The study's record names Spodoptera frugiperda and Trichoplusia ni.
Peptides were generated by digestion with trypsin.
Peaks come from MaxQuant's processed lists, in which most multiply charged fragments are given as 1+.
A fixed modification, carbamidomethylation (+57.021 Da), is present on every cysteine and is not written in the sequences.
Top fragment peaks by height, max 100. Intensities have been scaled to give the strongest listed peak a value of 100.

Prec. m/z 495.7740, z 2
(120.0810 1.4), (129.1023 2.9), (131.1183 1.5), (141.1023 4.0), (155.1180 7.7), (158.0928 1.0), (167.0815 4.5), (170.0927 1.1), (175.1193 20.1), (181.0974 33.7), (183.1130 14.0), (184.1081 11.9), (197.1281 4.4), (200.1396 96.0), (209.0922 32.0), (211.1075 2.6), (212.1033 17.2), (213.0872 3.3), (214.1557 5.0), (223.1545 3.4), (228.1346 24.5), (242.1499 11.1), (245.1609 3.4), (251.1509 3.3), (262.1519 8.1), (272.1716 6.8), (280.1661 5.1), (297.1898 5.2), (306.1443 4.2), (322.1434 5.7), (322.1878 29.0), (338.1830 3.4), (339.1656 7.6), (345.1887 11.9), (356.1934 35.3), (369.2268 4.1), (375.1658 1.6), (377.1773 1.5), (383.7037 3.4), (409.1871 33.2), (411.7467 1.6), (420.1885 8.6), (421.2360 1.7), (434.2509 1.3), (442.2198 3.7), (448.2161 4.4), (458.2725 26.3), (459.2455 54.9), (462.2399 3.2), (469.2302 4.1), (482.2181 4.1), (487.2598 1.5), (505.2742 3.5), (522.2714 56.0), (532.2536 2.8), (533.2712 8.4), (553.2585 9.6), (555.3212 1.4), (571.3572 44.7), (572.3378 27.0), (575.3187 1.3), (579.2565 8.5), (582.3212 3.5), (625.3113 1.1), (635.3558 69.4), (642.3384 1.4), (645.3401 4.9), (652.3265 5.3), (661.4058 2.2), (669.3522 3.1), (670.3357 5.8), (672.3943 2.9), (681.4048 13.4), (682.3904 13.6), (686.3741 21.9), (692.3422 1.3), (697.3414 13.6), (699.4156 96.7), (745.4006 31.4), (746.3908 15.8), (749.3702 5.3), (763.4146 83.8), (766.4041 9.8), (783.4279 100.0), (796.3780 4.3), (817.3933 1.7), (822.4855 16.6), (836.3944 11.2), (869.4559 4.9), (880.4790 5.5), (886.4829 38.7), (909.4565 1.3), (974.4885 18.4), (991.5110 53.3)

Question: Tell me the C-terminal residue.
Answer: Residue: arginine (R).

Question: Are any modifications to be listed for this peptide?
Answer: Yes, it bears oxidation on M7.

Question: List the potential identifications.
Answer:
1. NLQILSM[+15.9949]R - 98%

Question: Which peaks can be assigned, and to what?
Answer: 699.42: y6-CH4SO, 200.14: a2, 763.41: y6, 635.36: y5, 522.27: y4, 571.36: y5-CH4SO, 356.19: b3, 409.19: y3, 745.40: y6-H2O, 458.27: y4-CH4SO, 228.13: b2, 175.12: y1, 746.39: y6-NH3, 345.19: y3-CH4SO, 339.17: b3-NH3, 338.18: b3-H2O, 211.11: b2-NH3, 487.26: p-NH3^2, 158.09: y1-NH3